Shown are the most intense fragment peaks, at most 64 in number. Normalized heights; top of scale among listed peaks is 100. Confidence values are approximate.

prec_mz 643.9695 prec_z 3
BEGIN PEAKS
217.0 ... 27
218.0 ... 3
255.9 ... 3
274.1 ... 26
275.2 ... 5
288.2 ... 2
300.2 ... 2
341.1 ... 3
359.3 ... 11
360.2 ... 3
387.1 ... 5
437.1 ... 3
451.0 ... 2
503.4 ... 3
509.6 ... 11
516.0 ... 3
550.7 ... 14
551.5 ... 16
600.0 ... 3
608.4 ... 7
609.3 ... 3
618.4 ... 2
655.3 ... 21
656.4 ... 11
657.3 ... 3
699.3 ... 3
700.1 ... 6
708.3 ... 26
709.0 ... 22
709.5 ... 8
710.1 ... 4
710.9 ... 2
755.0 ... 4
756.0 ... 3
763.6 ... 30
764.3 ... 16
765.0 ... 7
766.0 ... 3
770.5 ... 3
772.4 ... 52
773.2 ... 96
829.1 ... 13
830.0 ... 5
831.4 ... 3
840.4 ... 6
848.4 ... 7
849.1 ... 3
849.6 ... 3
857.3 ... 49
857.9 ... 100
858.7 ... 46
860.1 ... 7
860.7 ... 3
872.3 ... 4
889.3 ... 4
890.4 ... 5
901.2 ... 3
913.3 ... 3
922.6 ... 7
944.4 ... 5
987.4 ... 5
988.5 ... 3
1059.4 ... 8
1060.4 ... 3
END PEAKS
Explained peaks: y_15^2+ = 857.9, y_13^2+ = 772.4, b_2 = 217.0, y_12^2+ = 708.3, b_3 = 274.1, y_5 = 655.3, y_9^2+ = 550.7, y_14^2+ = 829.1, y_5 isotope = 656.4, y_10^2+ = 608.4, y_7-NH3 = 840.4, y_8 = 944.4, b_4 = 387.1, y_6 = 770.5, y_2 = 288.2
Best candidate: SEGIQEADRSSDGFYIR
Certainty: firm, 99%
Formula: C81H124N24O31
Calculated monoisotopic mass: 1928.8864 Da
Precursor mass error: +0.1 ppm
Explained intensity: 41%
Cleavage: one end was not made by the enzyme
Order not fixed by the main ion series: S1-E2, E6-A7, G13-Y15, I16-R17

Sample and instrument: This sample is of Arabidopsis thaliana origin. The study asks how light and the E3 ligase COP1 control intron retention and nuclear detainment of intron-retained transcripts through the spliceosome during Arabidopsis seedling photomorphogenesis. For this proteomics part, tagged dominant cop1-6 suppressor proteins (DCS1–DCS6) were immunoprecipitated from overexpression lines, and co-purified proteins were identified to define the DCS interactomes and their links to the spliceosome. The sample: genotype: DCS5 overexpression (YFP tag); treatment: immunoprecipitation bait DCS5 (YFP tag). Digest: trypsin. How were the spectra acquired? On Orbitrap Fusion, using HCD. Fragments were measured at unit resolution, so match them within 0.5 m/z.